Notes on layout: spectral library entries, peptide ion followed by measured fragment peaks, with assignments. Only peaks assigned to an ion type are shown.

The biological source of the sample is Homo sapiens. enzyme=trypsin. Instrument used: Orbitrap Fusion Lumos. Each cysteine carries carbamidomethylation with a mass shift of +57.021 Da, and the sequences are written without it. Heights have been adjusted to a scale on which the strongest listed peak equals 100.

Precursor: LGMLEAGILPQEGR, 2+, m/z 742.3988
171.112  29 = b2,
175.118  12 = y1,
232.141  10 = y2,
302.154  31 = b3,
426.237  8 = y8-H2O(2+),
431.195  11 = internal GMLE,
569.269  11 = y5-NH3,
586.293  90 = y5,
699.378  54 = y6,
812.462  17 = y7,
869.480  85 = y8,
940.518  100 = y9,
1051.542  10 = y10-H2O,
1069.560  59 = y10,
1182.645  22 = y11
Est. probability: 0.99

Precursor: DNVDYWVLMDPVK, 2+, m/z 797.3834
136.075  66 = immonium Y,
159.092  30 = immonium W,
202.083  26 = a2,
230.077  100 = b2,
343.234  77 = y3,
458.262  27 = y4,
702.382  39 = y6,
801.463  40 = y7,
987.531  51 = y8,
1150.596  62 = y9,
1265.620  61 = y10
Est. probability: 0.99

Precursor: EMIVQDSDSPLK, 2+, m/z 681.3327
129.102  18 = y1-H2O,
130.086  10 = y1-NH3,
147.112  17 = y1,
167.081  13 = internal SP-H2O,
185.091  35 = internal SP,
185.164  15 = internal IV-CO,
211.144  7 = internal PL,
213.160  9 = internal IV,
228.134  9 = internal VQ,
233.095  64 = a2,
243.079  17 = b2-H2O,
260.197  7 = y2,
261.090  85 = b2,
300.118  8 = internal DSP,
356.166  27 = b3-H2O,
357.250  38 = y3,
374.175  26 = b3,
444.282  37 = y4,
646.337  28 = y6,
761.368  46 = y7,
871.411  16 = y8-H2O,
872.401  55 = y8-NH3,
889.424  65 = y8,
970.476  7 = y9-H2O,
988.492  100 = y9,
1101.573  41 = y10
Est. probability: 0.99

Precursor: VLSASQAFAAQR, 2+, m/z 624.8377
120.081  3 = immonium F,
131.081  4 = internal SA-CO,
159.076  5 = internal SA,
175.119  11 = y1,
185.165  69 = a2,
200.103  2 = internal QA,
201.123  6 = internal LS,
213.160  31 = b2,
216.098  6 = internal SQ,
228.097  2 = internal SAS-H2O,
246.107  3 = internal SAS,
269.124  3 = internal ASQ-H2O,
282.181  12 = b3-H2O,
286.150  3 = y2-NH3,
287.136  4 = internal ASQ,
300.192  10 = b3,
303.178  6 = y2,
353.218  3 = b4-H2O,
374.215  10 = y3,
445.252  20 = y4,
509.755  3 = y10-H2O(2+),
592.321  33 = y5,
663.357  40 = y6,
774.388  5 = y7-NH3,
791.415  24 = y7,
861.429  3 = y8-NH3,
878.447  52 = y8,
949.484  24 = y9,
1018.502  7 = y10-H2O,
1036.516  100 = y10,
1149.601  4 = y11
Est. probability: 0.99